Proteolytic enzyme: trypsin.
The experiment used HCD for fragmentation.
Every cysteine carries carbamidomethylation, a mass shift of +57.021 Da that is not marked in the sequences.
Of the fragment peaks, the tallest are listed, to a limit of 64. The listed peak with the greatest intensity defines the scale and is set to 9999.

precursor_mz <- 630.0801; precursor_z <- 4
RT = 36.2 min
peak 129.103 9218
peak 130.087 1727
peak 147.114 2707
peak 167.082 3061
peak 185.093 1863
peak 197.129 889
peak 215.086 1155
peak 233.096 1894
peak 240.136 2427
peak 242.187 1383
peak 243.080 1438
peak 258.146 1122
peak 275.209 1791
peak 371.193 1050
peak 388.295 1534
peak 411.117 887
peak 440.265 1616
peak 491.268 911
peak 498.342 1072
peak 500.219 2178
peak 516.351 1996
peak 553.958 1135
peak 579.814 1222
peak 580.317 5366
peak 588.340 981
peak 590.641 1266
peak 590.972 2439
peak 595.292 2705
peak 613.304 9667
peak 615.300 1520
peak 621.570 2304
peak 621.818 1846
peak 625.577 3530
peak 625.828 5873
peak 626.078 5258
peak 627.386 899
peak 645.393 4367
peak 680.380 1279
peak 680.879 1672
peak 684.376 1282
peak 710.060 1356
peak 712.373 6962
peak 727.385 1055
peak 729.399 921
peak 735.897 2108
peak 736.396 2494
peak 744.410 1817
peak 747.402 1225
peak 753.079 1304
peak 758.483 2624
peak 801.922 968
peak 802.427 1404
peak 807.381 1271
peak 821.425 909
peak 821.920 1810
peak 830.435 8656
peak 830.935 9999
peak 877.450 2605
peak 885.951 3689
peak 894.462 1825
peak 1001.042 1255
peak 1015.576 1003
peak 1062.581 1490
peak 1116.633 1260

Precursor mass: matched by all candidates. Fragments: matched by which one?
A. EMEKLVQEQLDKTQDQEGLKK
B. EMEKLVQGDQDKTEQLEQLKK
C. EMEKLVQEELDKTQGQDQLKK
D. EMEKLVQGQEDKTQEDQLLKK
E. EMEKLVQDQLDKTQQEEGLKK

Which one? B, EMEKLVQGDQDKTEQLEQLKK.

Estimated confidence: 0.99
Assignments: {"y1-H2O+": 129.103, "y1-NH3+": 130.087, "y1+": 147.114, "a2+": 233.096, "internal-EK-H2O": 240.136, "internal-KL": 242.187, "b2-H2O+": 243.080, "internal-EK": 258.146, "y2+": 275.209, "internal-EQL": 371.193, "y3+": 388.295, "y4-H2O+": 498.342, "b4-H2O+": 500.219, "y4+": 516.351, "y14+++": 553.958, "b5-H2O+": 613.304, "precursor-H2O++++": 625.577, "precursor-NH3++++": 625.828, "precursor-NH3++++ iso1": 626.078, "y5-H2O+": 627.386, "y5+": 645.393, "y11++": 680.380, "y11++ iso1": 680.879, "y18+++": 710.060, "b6-H2O+": 712.373, "y12-NH3++": 735.897, "y12-NH3++ iso1": 736.396, "y12++": 744.410, "y19+++": 753.079, "y6+": 758.483, "y13++": 801.922, "y13++ iso1": 802.427, "b14-H2O++": 807.381, "y14-H2O++": 821.425, "y14-NH3++": 821.920, "y14++": 830.435, "y14++ iso1": 830.935, "y15-NH3++": 885.951, "y15++": 894.462, "y8+": 1015.576, "y9+": 1116.633}